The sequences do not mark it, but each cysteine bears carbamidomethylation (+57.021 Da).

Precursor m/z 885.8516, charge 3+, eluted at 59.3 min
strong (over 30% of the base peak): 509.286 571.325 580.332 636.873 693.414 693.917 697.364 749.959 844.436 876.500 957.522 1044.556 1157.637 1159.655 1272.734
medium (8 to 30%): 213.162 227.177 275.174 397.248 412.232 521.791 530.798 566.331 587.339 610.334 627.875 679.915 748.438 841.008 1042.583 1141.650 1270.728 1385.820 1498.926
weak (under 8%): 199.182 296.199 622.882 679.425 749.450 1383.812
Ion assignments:
mz,ion
275.17,y3
412.23,y4
509.29,y5
610.33,y6
697.36,y7
844.44,y8
957.52,y9
1044.56,y10
1157.64,y11
1270.73,y12
1383.81,y13
213.16,b2
748.44,b7
876.50,b8
530.80,b10²⁺
1159.66,b11
580.33,b11²⁺
1272.73,b12
636.87,b12²⁺
1385.82,b13
693.41,b13²⁺
1498.93,b14
749.96,b14²⁺
1042.58,b10-H2O
521.79,b10-H2O²⁺
1141.65,b11-H2O
571.33,b11-H2O²⁺
627.88,b12-H2O²⁺
841.01,b16-H2O²⁺
199.18,LI-CO internal
227.18,LI internal
397.25,PSVI internal
693.92,b13²⁺+i
Match: VLIEHGVQPSVIILLSLFSTPHGAK
Reliability: 99%
Molecular formula: C124H203N31O33; Monoisotopic mass: 2654.5160 Da; Mass error: +6.4 ppm; Explained intensity: 95%; Bond coverage: 16 of 24; Taxon: Homo sapiens; Neutral mass: 2654.533 Da; Order not shown by the fragments: V1-L2, I3-V7, P9-S10, G23-K25

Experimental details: The sample originates from Homo sapiens. Digestion of the proteins employed trypsin. Fragmentation used: HCD.